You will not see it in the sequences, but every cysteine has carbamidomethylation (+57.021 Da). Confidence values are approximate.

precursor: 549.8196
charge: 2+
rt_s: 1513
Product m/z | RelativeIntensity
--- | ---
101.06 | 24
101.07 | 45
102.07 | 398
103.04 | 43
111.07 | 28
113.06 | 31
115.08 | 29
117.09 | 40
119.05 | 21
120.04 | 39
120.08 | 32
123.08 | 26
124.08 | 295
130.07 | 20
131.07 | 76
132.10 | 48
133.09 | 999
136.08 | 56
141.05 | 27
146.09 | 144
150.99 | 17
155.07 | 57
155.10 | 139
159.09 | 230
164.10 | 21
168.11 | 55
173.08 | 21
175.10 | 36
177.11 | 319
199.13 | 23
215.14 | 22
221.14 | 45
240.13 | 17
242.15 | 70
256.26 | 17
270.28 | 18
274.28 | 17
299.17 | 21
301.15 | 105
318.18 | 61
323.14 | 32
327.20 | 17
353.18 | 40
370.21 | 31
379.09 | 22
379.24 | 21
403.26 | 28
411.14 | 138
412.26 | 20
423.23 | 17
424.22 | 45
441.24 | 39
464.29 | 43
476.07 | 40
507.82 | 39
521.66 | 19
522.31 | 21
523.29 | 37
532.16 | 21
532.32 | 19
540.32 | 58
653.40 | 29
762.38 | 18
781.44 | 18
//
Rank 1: QLQAVLQWI
Reliability: 95%
Not ruled out: none
Mods: none
Chemical formula: C52H83N13O13
Monoisotopic mass: 1097.6233 Da
Mass error: +1.2 ppm
Share of listed intensity explained: 17%
Backbone bonds with an ion: 7 of 8
Source protein: A-kinase anchor protein 4 (AKAP4, Q5JQC9)
Protein positions: 773-781
Taxon: Homo sapiens
Measured neutral mass: 1097.625 Da
Stretches of unproven order: Q1-L2
Assignments: 159.09 (W immonium), 242.15 (b2), 318.18 (y2), 540.32 (b5), 132.10 (y1), 101.07 (a1), 424.22 (b4-NH3), 353.18 (b3-NH3), 441.24 (b4), 523.29 (b5-NH3), 370.21 (b3), 653.40 (b6), 522.31 (b5-H2O), 423.23 (b4-H2O)

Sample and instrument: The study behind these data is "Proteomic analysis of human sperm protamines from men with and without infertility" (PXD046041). The sample under study is from Homo sapiens. Sample details: material: sperm; extract: acid-extracted protamines, gel bands of protamine 1 and 2. Digest: trypsin. Mass spectrometer: Orbitrap Fusion Lumos.